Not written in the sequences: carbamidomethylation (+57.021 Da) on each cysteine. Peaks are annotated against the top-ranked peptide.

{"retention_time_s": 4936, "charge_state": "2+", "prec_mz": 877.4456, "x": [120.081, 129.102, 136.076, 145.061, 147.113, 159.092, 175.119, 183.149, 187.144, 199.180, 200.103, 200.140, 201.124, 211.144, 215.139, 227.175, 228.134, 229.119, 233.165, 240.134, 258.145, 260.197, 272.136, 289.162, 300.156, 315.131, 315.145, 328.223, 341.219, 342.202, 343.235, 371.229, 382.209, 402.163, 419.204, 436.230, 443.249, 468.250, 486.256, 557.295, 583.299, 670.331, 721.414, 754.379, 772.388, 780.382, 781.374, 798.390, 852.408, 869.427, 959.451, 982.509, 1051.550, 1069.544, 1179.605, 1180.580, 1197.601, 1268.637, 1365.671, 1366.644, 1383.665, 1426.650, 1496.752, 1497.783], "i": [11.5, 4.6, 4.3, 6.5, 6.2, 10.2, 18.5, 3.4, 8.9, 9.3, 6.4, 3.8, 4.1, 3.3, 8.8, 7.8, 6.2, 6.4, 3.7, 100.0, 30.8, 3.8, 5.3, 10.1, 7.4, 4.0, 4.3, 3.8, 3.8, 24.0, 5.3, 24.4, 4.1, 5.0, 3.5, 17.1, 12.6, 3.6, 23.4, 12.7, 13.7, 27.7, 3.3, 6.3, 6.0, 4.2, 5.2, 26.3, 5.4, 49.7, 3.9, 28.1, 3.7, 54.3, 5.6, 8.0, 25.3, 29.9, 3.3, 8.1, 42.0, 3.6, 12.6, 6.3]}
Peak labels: b2-H2O at 240.134; y9 at 1069.544; y7 at 869.427; y12 at 1383.665; b2 at 258.145; y11 at 1268.637; y8 at 982.509; y5 at 670.331; y6 at 798.390; y10 at 1197.601; b3 at 371.229; int LLD at 342.202; b4 at 486.256; y1 at 175.119; y3 at 436.230; y4 at 583.299; b5 at 557.295; y13 at 1496.752; immonium F at 120.081; y2 at 289.162; int LL-CO at 199.180; y12-NH3 at 1366.644; y10-NH3 at 1180.580; int LL at 227.175; int LDA at 300.156; b1 at 145.061; int LD at 229.119; int AQ at 200.103; b7-H2O at 754.379; b7 at 772.388; y7-NH3 at 852.408; y2-NH3 at 272.136; a3 at 343.235; int DAQS at 402.163; y6-H2O at 780.382; int SL at 201.124; int DAQ at 315.131; b4-H2O at 468.250; y3-NH3 at 419.204
Putative IDs:
* (carb)-TLLDAQSLAQSFFNR, 99%
PTMs: carbamylation on the N-terminus | Elemental formula: C77H120N22O25 | Precursor error: -1.6 ppm | Share of listed intensity explained: 84% | Bonds covered: 14 of 14 | Protein match: Protein phosphatase 1F (PPM1F, P49593) | Taxon: Homo sapiens | Measured neutral mass: 1752.877 Da | Stretches of unproven order: none

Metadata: Material from Homo sapiens was analysed. Sample conditions: clinical group: histologically normal; time: adult; material: monocytes; extract: basic reversed-phase peptide fractionation; method: basic reversed-phase fractionation, LTQ Orbitrap Elite; fraction: 06. MS2 fragmentation method: HCD.